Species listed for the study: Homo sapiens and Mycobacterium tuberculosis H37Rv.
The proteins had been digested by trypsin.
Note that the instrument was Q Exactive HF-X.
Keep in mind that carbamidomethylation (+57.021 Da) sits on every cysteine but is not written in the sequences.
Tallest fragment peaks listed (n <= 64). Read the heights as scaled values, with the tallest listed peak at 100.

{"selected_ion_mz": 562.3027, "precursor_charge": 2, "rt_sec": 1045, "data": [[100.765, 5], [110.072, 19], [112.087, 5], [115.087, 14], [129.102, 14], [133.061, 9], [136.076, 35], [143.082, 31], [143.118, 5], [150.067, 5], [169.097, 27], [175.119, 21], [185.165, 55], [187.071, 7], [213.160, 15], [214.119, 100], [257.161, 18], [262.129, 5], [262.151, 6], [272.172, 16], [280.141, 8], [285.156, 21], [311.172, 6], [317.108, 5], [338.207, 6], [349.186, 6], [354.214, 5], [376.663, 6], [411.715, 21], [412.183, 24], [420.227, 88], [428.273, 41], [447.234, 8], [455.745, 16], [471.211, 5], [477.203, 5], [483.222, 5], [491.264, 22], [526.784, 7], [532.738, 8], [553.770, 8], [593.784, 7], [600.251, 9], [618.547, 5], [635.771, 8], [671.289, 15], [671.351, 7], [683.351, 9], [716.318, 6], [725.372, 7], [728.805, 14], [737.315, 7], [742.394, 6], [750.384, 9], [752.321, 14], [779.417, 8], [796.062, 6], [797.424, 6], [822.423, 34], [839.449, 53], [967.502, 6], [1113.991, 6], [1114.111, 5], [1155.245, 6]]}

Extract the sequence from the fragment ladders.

The precursor m/z of 562.3027 at charge 2+ translates to a neutral mass of 1122.591 Da.

y series read C-terminus first; origin at water plus a proton (19.018):
y1 175.119: +156.101 = R
y2 272.172: +97.053 = P
y3 428.273: +156.101 = R
y? 742.394: +314.121 = a mass that would fit Q + W
y? 839.449: +97.055 = P
From the last y ion to the intact peptide (MH+): 284.15 = a mass that would fit Q + R

b series, reading in from the N-terminus, initial value a proton (1.007):
b2 143.082: +142.075 = tentatively A + A
b3 214.119: +71.037 = A
b4 285.156: +71.037 = A

Together the steps give <142.075>AAP<314.121>RPR, with each open stretch written as its mass.

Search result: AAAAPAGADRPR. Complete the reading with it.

The gap of 142.075 is AA, calculated 142.074.
The gap of 314.121 is AGAD, calculated 314.123.
The whole peptide comes to 1122.589 Da, against 1122.591 measured.

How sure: secure, 99%
Ion assignments:
mz,ion
214.119,b3
420.227,y8^2
839.449,y8
428.273,y3
822.423,y8-17
143.082,b2
169.097,internal AP
412.183,internal PAGAD
491.264,y10^2
411.715,y8-17^2
285.156,b4
175.119,y1
257.161,a4
272.172,y2
455.745,y9^2
115.087,a2
447.234,y9-17^2
725.372,y7-17
526.784,y11^2
187.071,internal AD
742.394,y7
311.172,internal AAAP
112.087,imm. R-17